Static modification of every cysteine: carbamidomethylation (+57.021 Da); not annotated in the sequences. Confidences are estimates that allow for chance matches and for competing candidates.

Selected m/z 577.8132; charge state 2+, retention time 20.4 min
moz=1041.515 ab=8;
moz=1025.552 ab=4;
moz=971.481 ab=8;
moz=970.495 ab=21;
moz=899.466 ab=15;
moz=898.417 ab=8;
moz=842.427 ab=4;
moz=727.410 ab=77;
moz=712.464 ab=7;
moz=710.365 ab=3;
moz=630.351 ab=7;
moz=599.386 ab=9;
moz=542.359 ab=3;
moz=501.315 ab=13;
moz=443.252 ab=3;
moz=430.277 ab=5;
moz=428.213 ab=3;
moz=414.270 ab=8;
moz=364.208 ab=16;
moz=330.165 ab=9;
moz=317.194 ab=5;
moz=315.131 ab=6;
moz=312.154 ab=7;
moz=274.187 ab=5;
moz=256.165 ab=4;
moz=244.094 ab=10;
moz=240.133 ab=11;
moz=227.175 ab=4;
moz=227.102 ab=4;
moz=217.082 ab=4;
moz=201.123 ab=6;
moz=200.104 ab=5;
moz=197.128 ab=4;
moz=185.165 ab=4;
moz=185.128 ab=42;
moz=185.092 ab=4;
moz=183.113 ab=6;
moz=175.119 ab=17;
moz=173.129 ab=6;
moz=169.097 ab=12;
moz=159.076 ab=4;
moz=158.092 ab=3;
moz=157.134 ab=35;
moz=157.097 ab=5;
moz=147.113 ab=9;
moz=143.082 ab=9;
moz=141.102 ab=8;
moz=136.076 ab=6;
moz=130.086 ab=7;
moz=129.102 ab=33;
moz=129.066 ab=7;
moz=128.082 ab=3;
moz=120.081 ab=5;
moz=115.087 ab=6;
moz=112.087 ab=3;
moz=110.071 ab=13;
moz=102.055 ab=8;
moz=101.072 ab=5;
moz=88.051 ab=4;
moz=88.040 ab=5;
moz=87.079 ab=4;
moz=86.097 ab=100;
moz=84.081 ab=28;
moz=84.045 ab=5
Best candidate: LAAGDPEAIAAR
How sure: very strong, 99%
Other possibilities: none in contention
PTMs: none
Monoisotopic mass: 1153.6091 Da
Mass error: +2.3 ppm
Bond coverage: 9 of 11
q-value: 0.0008
Source protein: UDP-N-acetylenolpyruvoylglucosamine reductase (murB, E6ME16)
Location: 194-205
Precursor neutral mass: 1153.612 Da
Fragment matches: 84.045 imm. E-18, 86.097 imm. L/I, 88.040 imm. D, 101.072 int AG-28, 102.055 imm. E, 112.087 imm. R-17, 115.087 int AA-28, 129.066 int AG, 143.082 int AA, 157.134 a2, 158.092 y1-17, 175.119 y1, 185.128 b2, 200.104 int AAG, 227.102 int PE, 244.094 int AGD, 256.165 b3, 315.131 int AAGD, 317.194 y3, 364.208 y7(2+), 428.213 b5, 430.277 y4, 501.315 y5, 630.351 y6, 727.410 y7, 842.427 y8, 899.466 y9, 970.495 y10

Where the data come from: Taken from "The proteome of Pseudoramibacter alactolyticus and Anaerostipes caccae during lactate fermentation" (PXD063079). The study covers Anaerostipes caccae and Pseudoramibacter alactolyticus. The sample: material: cells; time: mid-exponential phase. The proteins were cleaved with trypsin. The spectra come from Q Exactive, and fragmentation was by HCD.